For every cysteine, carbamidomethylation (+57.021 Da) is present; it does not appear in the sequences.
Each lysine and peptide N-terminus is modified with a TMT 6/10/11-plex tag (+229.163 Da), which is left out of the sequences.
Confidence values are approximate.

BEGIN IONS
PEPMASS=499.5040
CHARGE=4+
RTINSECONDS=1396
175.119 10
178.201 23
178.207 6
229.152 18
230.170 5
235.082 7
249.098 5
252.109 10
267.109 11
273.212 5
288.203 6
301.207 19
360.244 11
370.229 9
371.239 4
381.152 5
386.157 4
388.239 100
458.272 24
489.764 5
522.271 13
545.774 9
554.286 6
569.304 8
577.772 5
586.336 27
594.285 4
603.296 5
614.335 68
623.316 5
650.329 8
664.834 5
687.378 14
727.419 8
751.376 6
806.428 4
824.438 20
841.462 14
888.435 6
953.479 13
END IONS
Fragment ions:
175.119	y1+ +R
288.203	y2+ +L
522.271	y4+ +SM(+15.99)
650.329	y5+ +Q
751.376	y6+ +T
888.435	y7+ +H
577.772	y9++ +HE
301.207	b1+ +A
388.239	b2+ +S
614.335	b4+ +PE
727.419	b5+ +L
841.462	b6+ +N
489.764	b7++ +H
554.286	b8++ +E
371.239	y3-CH4SO+
458.272	y4-CH4SO+
687.378	y6-CH4SO+
953.479	y8-CH4SO+
370.229	b2-H2O+
824.438	b6-NH3+
545.774	b8-NH3++
273.212	a1+
360.244	a2+
586.336	a4+
249.098	internal HE-H2O
252.109	internal NH
267.109	internal HE
381.152	internal NHE
230.170	intact tag
Possible sequences: {"ASPELNHEHTQSM(+15.99)LR": "99%"}
Modifications: oxidation on M13
Calculated monoisotopic mass: 1993.9843 Da
Precursor mass error: +1.3 ppm
Matched intensity: 83%
Bond coverage: 12 of 14
Source protein: Acetyl-CoA carboxylase 2 (Acacb, E9Q4Z2)
Location: 2336-2350
Precursor neutral mass: 1993.987 Da
Order not fixed by the main ion series: P3-E4, S12-M13

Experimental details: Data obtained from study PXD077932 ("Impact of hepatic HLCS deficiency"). The sample originates from Mus musculus. Conditions of this sample: run type: fraction series; material: liver; genotype: Hlcs floxed; time: 24 h fasted; tmt mix: eGFP-injected control and iCre-injected Hlcs liver knockout; fraction: 11. The proteins were cleaved with trypsin. Mass spectrometer: Orbitrap Fusion Lumos. Fragmentation method: HCD.